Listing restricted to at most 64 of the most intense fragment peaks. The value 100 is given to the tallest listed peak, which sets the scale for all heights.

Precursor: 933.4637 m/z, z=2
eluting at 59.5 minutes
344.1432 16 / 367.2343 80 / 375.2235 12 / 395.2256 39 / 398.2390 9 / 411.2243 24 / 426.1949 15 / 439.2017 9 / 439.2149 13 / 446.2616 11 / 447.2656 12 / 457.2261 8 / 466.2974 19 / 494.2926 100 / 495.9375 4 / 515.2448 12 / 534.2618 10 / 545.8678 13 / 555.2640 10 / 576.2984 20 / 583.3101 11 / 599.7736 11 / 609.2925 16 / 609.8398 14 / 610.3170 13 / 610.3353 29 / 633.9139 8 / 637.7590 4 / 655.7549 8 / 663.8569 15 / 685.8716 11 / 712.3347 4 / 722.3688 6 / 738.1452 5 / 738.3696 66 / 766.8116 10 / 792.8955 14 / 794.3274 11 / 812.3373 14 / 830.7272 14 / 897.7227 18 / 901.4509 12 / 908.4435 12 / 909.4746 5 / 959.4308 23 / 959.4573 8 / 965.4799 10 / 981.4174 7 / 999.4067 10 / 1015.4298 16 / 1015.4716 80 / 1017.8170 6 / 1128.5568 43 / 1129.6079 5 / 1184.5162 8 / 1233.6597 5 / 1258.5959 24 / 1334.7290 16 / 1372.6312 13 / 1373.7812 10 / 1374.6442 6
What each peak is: y_3 +VEK = 375.2235, y_4 +A = 446.2616, y_9 = 1015.4716, y_12 +DEL = 1372.6312, y_14²⁺ +LV = 792.8955, b_4 = 395.2256, b_5 +V = 494.2926, b_7 +DE = 738.3696, b_10 +LGG = 965.4799, b_11 +Y = 1128.5568, a_4 = 367.2343, int. VDE = 344.1432, int. LVDE = 457.2261
Proposed peptides:
1) (pyro)-QLGLVDELGGYYEAVEK | high
Elemental formula: C85H128N18O29
Calculated monoisotopic mass: 1864.9095 Da
Mass error: +1.8 ppm
Matched intensity: 46%
Bond coverage: 9 of 16
Protein match: Signal peptide peptidase A (sppA, A0A0H3C8B4)
Position in protein: 498-514
Neutral mass: 1864.913 Da

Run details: Sampled organism(s): Caulobacter vibrioides NA1000. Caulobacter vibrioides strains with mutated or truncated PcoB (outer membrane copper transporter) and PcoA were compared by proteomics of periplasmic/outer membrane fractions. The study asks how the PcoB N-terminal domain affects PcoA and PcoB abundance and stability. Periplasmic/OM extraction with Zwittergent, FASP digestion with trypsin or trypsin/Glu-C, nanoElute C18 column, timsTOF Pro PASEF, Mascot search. Sample conditions: strain: NA1000; medium: PYE. Proteins were digested with trypsin. Tandem mass spectra were obtained on timsTOF Pro.